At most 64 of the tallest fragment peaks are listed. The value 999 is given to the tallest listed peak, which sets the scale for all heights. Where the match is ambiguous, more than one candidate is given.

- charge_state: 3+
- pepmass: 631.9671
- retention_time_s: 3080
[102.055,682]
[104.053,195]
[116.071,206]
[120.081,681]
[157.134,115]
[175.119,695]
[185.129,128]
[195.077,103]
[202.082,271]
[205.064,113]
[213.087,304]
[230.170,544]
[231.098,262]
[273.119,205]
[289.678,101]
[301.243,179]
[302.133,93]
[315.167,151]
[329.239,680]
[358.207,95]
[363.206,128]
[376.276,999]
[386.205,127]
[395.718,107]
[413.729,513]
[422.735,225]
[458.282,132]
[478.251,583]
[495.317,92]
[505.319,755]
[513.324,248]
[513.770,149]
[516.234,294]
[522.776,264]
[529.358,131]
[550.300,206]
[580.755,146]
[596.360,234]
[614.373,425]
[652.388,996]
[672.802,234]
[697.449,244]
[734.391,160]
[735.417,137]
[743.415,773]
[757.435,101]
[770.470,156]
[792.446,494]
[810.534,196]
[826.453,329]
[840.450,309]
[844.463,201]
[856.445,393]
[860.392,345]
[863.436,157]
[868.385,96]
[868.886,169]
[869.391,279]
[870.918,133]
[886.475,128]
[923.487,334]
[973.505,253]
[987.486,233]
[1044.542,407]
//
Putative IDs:
1. [+229.1629]-VEFEELC[+57.0215]ADLFDR + a sodium ion in place of a proton (+21.982 Da) (site open), 90%
Measured neutral mass: 1892.879 Da
Ion assignments: 102.055 (E immonium), 120.081 (F immonium), 175.119 (y1), 230.170 (cleaved tag), 273.119 (y2-NH3), 301.243 (a1), 329.239 (b1), 458.282 (b2), 516.234 (y8++), 550.300 (y4), 580.755 (y9++), 734.391 (b4), 863.436 (b5)

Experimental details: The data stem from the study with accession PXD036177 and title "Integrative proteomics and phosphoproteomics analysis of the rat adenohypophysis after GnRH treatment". The specimen is from Rattus norvegicus. The sample: material: adenohypophysis; multiplexed conditions: negative control and GnRH (gonadorelin) treated. Protease: trypsin. Peptides were fragmented with HCD and the spectra were recorded on Q Exactive HF.